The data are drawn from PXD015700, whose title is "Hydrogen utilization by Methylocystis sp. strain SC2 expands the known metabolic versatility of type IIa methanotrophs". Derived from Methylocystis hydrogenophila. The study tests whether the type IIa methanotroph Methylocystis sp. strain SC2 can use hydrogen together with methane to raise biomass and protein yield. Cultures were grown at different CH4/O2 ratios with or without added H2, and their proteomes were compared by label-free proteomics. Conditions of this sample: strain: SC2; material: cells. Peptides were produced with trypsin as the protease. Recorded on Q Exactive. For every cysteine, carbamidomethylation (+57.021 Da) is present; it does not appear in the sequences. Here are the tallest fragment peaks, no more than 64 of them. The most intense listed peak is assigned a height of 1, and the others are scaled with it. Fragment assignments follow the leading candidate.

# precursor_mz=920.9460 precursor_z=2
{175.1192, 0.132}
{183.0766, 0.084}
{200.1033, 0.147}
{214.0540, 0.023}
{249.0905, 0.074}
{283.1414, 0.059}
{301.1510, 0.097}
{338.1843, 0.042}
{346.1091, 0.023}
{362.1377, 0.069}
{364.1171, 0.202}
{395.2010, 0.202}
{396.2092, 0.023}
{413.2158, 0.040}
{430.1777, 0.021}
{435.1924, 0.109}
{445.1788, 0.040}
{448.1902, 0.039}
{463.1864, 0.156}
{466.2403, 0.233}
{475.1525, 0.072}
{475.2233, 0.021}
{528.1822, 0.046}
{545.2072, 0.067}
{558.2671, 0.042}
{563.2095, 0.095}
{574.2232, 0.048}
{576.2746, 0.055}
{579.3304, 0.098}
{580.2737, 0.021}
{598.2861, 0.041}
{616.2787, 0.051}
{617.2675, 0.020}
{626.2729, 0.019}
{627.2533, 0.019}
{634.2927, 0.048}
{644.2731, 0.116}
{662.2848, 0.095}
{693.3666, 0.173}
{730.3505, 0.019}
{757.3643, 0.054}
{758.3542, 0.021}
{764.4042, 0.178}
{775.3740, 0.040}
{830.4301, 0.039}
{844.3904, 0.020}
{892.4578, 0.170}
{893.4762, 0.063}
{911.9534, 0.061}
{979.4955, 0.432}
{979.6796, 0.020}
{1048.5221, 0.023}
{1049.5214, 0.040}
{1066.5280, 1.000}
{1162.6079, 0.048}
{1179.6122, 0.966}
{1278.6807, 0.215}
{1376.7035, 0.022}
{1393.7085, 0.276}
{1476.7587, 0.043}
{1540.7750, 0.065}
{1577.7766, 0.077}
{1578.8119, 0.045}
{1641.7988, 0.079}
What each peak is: 175.1192 = y1, 183.0766 = b2-NH3, 200.1033 = b2, 249.0905 = internal TM[Oxidation], 283.1414 = b3-H2O, 301.1510 = b3, 338.1843 = y2, 346.1091 = internal TM[Oxidation]D-H2O, 362.1377 = internal M[Oxidation]DV, 364.1171 = internal TM[Oxidation]D, 395.2010 = y3, 430.1777 = b4-H2O, 448.1902 = b4, 463.1864 = internal TM[Oxidation]DV, 466.2403 = y4, 475.2233 = internal M[Oxidation]DVL, 545.2072 = b5-H2O, 563.2095 = b5, 579.3304 = y5, 598.2861 = b6-CH4SO, 644.2731 = b6-H2O, 662.2848 = b6, 693.3666 = y6, 757.3643 = b7-H2O, 764.4042 = y7, 775.3740 = b7, 844.3904 = b8-H2O, 892.4578 = y8, 911.9534 = precursor-H2O++, 979.4955 = y9, 1048.5221 = y10-H2O, 1066.5280 = y10, 1179.6122 = y11, 1278.6807 = y12, 1393.7085 = y13, 1641.7988 = y15
Candidates, best first:
1. AQTM[Oxidation]DVLSSQANLAGYR: 0.99
Modified residues: oxidation on M4; Formula: C76H125N23O28S; Theoretical neutral mass: 1839.8785 Da; Precursor mass error: -0.6 ppm; Share of listed intensity explained: 83%; Bond coverage: 15 of 16; Precursor neutral mass: 1839.877 Da; Order not fixed by the main ion series: A1-Q2